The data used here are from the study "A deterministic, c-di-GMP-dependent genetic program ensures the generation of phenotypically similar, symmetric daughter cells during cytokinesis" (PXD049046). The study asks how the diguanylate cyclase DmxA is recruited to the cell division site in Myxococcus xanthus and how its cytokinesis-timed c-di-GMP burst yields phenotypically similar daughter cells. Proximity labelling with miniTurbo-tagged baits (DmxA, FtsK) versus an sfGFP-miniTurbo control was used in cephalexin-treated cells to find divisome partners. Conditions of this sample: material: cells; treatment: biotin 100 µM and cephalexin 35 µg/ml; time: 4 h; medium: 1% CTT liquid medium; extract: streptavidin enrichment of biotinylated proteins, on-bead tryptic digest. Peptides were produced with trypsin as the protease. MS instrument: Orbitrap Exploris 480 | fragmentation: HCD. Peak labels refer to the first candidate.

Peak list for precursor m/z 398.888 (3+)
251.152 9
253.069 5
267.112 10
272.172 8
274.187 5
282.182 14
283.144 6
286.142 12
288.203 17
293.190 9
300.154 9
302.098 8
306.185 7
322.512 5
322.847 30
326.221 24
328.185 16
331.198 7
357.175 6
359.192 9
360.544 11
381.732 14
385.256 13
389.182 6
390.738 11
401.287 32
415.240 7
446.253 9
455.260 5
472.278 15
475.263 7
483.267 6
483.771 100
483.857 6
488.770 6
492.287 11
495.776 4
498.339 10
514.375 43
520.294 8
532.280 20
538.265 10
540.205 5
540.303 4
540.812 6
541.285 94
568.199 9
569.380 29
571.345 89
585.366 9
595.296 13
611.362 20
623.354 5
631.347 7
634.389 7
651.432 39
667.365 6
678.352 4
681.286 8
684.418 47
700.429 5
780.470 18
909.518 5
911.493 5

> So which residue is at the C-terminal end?
Arginine, i.e. R.

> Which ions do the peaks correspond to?
  288.203 y_2 +LR
  401.287 y_3 +I
  514.375 y_4 +L
  651.432 y_5 +H
  326.221 y_5²⁺
  780.470 y_6 +E
  390.738 y_6²⁺
  909.518 y_7 +E
  455.260 y_7²⁺
  483.771 y_8²⁺ +G
  541.285 y_9²⁺ +D
  286.142 b_3 +LDG
  681.286 b_6 +EEH
  381.732 y_6-H2O²⁺
  446.253 y_7-H2O²⁺
  475.263 y_8-NH3²⁺
  532.280 y_9-H2O²⁺
  251.152 internal-HL
  302.098 internal-DGE

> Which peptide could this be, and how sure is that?
LDGEEHLILR [near certain]